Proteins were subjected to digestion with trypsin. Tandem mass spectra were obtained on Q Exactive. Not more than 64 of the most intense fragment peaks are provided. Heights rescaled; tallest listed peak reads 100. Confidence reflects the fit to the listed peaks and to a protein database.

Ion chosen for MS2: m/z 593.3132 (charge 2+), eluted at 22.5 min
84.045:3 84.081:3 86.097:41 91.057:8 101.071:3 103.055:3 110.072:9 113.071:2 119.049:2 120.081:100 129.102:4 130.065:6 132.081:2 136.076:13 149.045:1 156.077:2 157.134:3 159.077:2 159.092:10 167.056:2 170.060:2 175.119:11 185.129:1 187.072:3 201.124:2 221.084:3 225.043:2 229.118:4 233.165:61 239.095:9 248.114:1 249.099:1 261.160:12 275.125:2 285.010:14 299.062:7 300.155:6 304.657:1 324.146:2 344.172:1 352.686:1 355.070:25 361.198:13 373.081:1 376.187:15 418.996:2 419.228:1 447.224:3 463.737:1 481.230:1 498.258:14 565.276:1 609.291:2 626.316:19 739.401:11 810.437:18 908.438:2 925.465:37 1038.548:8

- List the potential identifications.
  FLDALQHWR
ID confidence: 99%

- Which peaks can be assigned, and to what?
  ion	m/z
Imm-F	120.081
a2	233.165
Imm-L/I	86.097
y7	925.465
y4	626.316
y6	810.437
b3	376.187
y3	498.258
y2	361.198
b2	261.160
y5	739.401
y1	175.119
Imm-W	159.092
Imm-H	110.072
y8	1038.548
internal LDA	300.155
internal LD	229.118
Imm-Q-17	84.045
b4	447.224
Imm-Q	101.071
internal DA	187.072
internal AL-28	157.134
y4-17	609.291
internal DA-28	159.077
y7-17	908.438
internal LD-28	201.124
internal HW	324.146
y2-17	344.172
y3-17	481.230
internal AL	185.129
a4	419.228

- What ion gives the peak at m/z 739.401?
  m/z 739.401 is labelled y5, which refers to the last 5 residues (LQHWR), charge 1+.